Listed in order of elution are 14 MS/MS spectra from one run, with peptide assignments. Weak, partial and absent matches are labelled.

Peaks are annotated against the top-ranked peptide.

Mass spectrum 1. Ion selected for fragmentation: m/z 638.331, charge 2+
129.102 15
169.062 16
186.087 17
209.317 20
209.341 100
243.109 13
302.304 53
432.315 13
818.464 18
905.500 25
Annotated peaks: 818.464 (y8), 905.500 (y9), 186.087 (b2), 243.109 (b3), 129.102 (y1-H2O), 169.062 (b2-NH3)
Likeliest peptide: ANGQSTTGVLEAK
Probability correct: 0.90
Formula: C52H90N16O21
Monoisotopic mass: 1274.6466 Da
Species: Rhizopus oryzae
Observed mass: 1274.647 Da

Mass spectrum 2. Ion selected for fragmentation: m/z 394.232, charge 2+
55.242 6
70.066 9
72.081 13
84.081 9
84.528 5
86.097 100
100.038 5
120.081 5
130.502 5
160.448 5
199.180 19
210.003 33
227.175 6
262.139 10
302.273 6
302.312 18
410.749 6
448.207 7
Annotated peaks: 262.139 (y2), 448.207 (y4), 227.175 (b2), 199.180 (a2), 84.081 (K-NH3 immonium), 86.097 (L/I immonium)
Likeliest peptide: LLIADDK
Probability correct: 0.45
Other contenders: ILIADDK (0.45)
These differ only by I and L, which have the same mass.
Observed mass: 786.449 Da

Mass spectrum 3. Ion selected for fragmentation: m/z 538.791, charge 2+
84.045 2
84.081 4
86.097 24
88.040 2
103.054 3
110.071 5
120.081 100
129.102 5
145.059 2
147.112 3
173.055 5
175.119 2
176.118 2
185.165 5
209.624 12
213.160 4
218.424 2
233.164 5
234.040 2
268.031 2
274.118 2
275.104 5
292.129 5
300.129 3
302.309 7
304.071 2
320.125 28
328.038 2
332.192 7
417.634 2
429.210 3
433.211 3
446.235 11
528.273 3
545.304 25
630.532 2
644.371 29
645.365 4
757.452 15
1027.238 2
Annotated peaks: 147.112 (y1), 332.192 (y3), 446.235 (y4), 545.304 (y5), 644.371 (y6), 757.452 (y7), 173.055 (b2), 320.125 (b3), 433.211 (b4), 129.102 (y1-H2O), 429.210 (y4-NH3), 528.273 (y5-NH3), 88.040 (a1), 145.059 (a2), 292.129 (a3), 185.165 (int(LV-CO)), 213.160 (int(LV)), 300.129 (int(NGQ)), 84.045 (Q-NH3 immonium), 84.081 (K-NH3 immonium), 86.097 (L/I immonium), 120.081 (F immonium)
Likeliest peptide: DGFLVVNGQK
Probability correct: 0.99
Formula: C48H77N13O15
Monoisotopic mass: 1075.5662 Da
Observed mass: 1075.567 Da

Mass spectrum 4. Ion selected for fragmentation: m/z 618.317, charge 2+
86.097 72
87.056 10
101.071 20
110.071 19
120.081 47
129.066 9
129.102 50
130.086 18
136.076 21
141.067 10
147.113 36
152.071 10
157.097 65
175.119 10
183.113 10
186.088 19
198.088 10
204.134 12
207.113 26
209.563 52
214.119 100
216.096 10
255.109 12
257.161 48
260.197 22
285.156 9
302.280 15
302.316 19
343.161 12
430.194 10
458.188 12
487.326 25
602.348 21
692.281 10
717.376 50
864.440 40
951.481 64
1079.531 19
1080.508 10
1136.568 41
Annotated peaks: 147.113 (y1), 260.197 (y2), 487.326 (y4), 602.348 (y5), 717.376 (y6), 864.440 (y7), 951.481 (y8), 1079.531 (y10), 1136.568 (y11), 157.097 (b2), 214.119 (b3), 285.156 (b4), 130.086 (y1-NH3), 129.102 (a2), 257.161 (a4), 101.071 (int(GA-CO)), 129.066 (int(GA)), 186.088 (int(GGA)), 198.088 (int(GAS-H2O)), 216.096 (int(GAS)), 343.161 (int(DNL)), 458.188 (int(DDNL)), 86.097 (L/I immonium), 87.056 (N immonium), 120.081 (F immonium)
Likeliest peptide: VGGASFDDNLIK
Probability correct: 0.99
Formula: C54H86N14O19
Monoisotopic mass: 1234.6194 Da
Observed mass: 1234.619 Da

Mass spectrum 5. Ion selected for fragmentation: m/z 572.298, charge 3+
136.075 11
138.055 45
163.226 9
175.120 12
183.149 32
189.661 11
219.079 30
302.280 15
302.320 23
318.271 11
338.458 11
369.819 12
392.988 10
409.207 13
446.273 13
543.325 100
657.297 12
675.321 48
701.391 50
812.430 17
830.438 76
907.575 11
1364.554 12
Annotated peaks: 175.120 (y1), 446.273 (y4), 543.325 (y5), 701.391 (y7), 830.438 (y8), 219.079 (b2), 675.321 (b7), 812.430 (y8-H2O), 657.297 (b7-H2O)
Likeliest peptide: AM(ox)IGATNPLESAPGTIR
Probability correct: 0.90
Formula: C72H123N21O25S
Monoisotopic mass: 1713.8720 Da
Species: Rhizopus oryzae
Observed mass: 1713.872 Da

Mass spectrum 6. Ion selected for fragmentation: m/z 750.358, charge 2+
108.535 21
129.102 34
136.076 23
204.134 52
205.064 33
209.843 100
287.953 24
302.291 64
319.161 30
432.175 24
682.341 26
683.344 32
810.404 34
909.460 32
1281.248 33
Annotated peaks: 204.134 (y2), 319.161 (y3), 682.341 (y6), 810.404 (y7), 909.460 (y8), 129.102 (y1-H2O), 136.076 (Y immonium)
Likeliest peptide: SEM(ox)GGLVQSYLDGK
Probability correct: 0.90
Formula: C63H102N16O24S
Monoisotopic mass: 1498.6974 Da
Species: Rhizopus oryzae
Observed mass: 1498.701 Da

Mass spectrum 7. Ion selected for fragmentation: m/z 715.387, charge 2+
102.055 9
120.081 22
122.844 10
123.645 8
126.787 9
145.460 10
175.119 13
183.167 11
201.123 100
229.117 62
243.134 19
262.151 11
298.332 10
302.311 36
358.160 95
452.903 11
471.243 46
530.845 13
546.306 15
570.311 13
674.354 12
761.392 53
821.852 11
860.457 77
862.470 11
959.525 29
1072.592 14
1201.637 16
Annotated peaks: 175.119 (y1), 262.151 (y2), 546.306 (y5), 674.354 (y6), 761.392 (y7), 860.457 (y8), 959.525 (y9), 1072.592 (y10), 1201.637 (y11), 229.117 (b2), 358.160 (b3), 471.243 (b4), 570.311 (b5), 201.123 (a2), 243.134 (int(IE)), 102.055 (E immonium)
Likeliest peptide: DIELVVSQANVSR
Probability correct: 0.99
Formula: C60H104N18O22
Monoisotopic mass: 1428.7573 Da
Observed mass: 1428.759 Da

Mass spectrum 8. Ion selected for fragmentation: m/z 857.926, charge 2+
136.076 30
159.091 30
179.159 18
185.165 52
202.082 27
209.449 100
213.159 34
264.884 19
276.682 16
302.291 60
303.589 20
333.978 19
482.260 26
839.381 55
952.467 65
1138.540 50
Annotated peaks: 482.260 (y4), 839.381 (y7), 952.467 (y8), 1138.540 (y9), 213.159 (b2), 185.165 (a2), 202.082 (int(NS)), 136.076 (Y immonium), 159.091 (W immonium)
Likeliest peptide: VLNSYWINQDATYK
Probability correct: 0.90
Formula: C79H115N19O24
Monoisotopic mass: 1713.8362 Da
Observed mass: 1713.837 Da

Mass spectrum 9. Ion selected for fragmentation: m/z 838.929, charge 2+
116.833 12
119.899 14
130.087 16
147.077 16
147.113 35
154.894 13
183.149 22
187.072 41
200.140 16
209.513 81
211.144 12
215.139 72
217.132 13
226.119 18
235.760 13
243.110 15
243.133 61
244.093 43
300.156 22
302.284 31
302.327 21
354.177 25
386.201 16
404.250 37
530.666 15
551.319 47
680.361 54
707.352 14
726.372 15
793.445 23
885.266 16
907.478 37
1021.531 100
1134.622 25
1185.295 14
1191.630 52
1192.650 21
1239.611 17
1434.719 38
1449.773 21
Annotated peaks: 147.113 (y1), 404.250 (y4), 551.319 (y5), 680.361 (y6), 793.445 (y7), 907.478 (y8), 1021.531 (y9), 1134.622 (y10), 1191.630 (y11), 1434.719 (y14), 243.133 (b2), 300.156 (b3), 130.087 (y1-NH3), 215.139 (a2), 187.072 (int(EG)), 244.093 (int(EGG))
Likeliest peptide: IEGGEGINNIEFGSIK
Probability correct: 0.99
Formula: C73H117N19O26
Monoisotopic mass: 1675.8417 Da
Observed mass: 1675.843 Da

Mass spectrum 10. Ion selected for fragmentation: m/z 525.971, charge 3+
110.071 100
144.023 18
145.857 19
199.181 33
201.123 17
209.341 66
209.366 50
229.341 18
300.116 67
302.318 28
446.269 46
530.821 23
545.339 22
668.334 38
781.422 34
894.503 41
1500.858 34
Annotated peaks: 446.269 (y4), 545.339 (y5), 668.334 (b6), 781.422 (b7), 894.503 (b8), 201.123 (a2), 110.071 (H immonium)
Likeliest peptide: DLARPDLIHVLTGR
Probability correct: 0.90
Formula: C69H118N22O20
Monoisotopic mass: 1574.8893 Da
Observed mass: 1574.891 Da

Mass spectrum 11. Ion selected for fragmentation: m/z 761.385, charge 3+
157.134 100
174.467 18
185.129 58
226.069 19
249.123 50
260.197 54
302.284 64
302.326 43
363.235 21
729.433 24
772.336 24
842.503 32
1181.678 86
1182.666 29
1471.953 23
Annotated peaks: 260.197 (y2), 729.433 (y6), 842.503 (y7), 1181.678 (y10), 185.129 (b2), 157.134 (a2)
Likeliest peptide: ALFEDTGGM(ox)YPELITRPDLK
Probability correct: 0.90
Formula: C102H160N24O33S
Monoisotopic mass: 2281.1300 Da
Species: Rhizopus oryzae
Observed mass: 2281.133 Da

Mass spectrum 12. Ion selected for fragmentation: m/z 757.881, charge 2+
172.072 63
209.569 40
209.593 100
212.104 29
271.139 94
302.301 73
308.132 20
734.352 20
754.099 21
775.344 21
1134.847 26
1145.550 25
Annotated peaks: 1145.550 (y9), 172.072 (b2), 271.139 (b3)
Likeliest peptide: NGVVPEFYEAYVK
Probability correct: 0.90
Formula: C72H103N15O21
Monoisotopic mass: 1513.7453 Da
Observed mass: 1513.747 Da

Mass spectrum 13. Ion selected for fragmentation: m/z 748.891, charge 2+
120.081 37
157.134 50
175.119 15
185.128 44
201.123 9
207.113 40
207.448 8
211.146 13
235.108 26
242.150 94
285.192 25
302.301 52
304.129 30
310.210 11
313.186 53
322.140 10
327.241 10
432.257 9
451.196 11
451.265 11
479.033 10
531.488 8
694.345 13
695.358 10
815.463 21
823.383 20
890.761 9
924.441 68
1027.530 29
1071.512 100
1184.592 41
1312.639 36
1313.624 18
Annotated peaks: 175.119 (y1), 451.265 (y3), 694.345 (y5), 924.441 (y7), 1071.512 (y8), 1184.592 (y9), 1312.639 (y11), 185.128 (b2), 242.150 (b3), 313.186 (b4), 157.134 (a2), 285.192 (a4), 120.081 (F immonium)
Likeliest peptide: ALGALFTENEIYR
Probability correct: 0.99
Formula: C68H105N17O21
Monoisotopic mass: 1495.7671 Da
Observed mass: 1495.767 Da

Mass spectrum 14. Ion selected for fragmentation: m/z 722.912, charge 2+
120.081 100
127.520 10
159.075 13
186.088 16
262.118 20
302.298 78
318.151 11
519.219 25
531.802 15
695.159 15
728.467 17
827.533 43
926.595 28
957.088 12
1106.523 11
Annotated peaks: 728.467 (y7), 827.533 (y8), 926.595 (y9), 519.219 (b5), 159.075 (a2), 186.088 (int(NA)), 262.118 (int(FN)), 120.081 (F immonium)
Likeliest peptide: DAFNAVVLAANIVK
Probability correct: 0.60
Other contenders: something unlisted (0.40)
Observed mass: 1443.809 Da

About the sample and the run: Species listed for the study: Hordeum vulgare and Rhizopus arrhizus. Brewer's spent grain, a brewing side stream, was fermented in solid state with the edible fungus Rhizopus oryzae to make a protein-rich extract for food use. Proteomics characterised the protein composition of raw and fermented spent grain and of protein extracts made from fermented and non-fermented grain, including different fermentation times. The sample: treatment: solid-state fermentation with Rhizopus oryzae; material: brewer's spent grain. The enzyme used for digestion was trypsin. Setup: Q Exactive HF, HCD.